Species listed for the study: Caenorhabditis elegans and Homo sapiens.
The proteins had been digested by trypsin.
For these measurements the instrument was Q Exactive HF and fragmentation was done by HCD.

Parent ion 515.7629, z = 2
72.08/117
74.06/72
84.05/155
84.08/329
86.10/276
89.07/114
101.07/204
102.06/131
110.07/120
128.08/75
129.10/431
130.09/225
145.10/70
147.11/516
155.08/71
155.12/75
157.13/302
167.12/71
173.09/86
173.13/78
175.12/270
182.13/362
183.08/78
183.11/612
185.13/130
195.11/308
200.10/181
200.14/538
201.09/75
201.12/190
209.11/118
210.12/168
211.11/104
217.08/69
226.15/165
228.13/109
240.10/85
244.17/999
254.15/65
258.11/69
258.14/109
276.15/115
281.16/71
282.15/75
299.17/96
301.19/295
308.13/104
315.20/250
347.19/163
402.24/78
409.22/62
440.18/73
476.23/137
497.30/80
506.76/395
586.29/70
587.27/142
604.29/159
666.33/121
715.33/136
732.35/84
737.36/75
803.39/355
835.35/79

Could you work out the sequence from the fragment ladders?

The precursor sits at m/z 515.7629 with charge 2+, so the neutral mass is 1029.511 Da.

The y series goes from the C-terminus, and its starting value is water plus a proton (19.018):
y1 147.11: +128.09 = K
y2 276.15: +129.04 = E
y3 347.19: +71.04 = A
y4 476.23: +129.04 = E
y5 604.29: +128.06 = Q
y6 732.35: +128.06 = Q
y7 803.39: +71.04 = A
The whole peptide (MH+) lies 227.13 above the last y ion, matching a gap consistent with A + R, or L/I + N, or Q + V

b series, read from the N-terminus, beginning at a proton (1.007):
b2 228.13: +227.12 = a gap consistent with A + R, or L/I + N, or Q + V
b3 299.17: +71.04 = A

From these steps alone: [227.12]AQQEAEK.

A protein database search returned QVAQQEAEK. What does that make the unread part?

227.12: QV, 227.127 by calculation
The whole peptide comes to 1029.509 Da, against 1029.511 measured.

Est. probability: 0.99
Labelled peaks: 200.14 a2, 147.11 y1, 129.10 y1-H2O, 506.76 prec-H2O++, 803.39 y7, 84.08 imm K-NH3, 130.09 y1-NH3, 101.07 a1, 210.12 b2-H2O, 347.19 y3, 604.29 y5, 84.05 imm E-H2O, 587.27 y5-NH3, 476.23 y4, 715.33 y6-NH3, 102.06 imm E, 666.33 b6-H2O, 72.08 imm V, 276.15 y2, 228.13 b2, 258.14 y2-H2O, 211.11 b2-NH3, 299.17 b3, 732.35 y6, 737.36 b7-H2O, 282.15 b3-NH3, 281.16 b3-H2O, 586.29 y5-H2O, 409.22 b4-H2O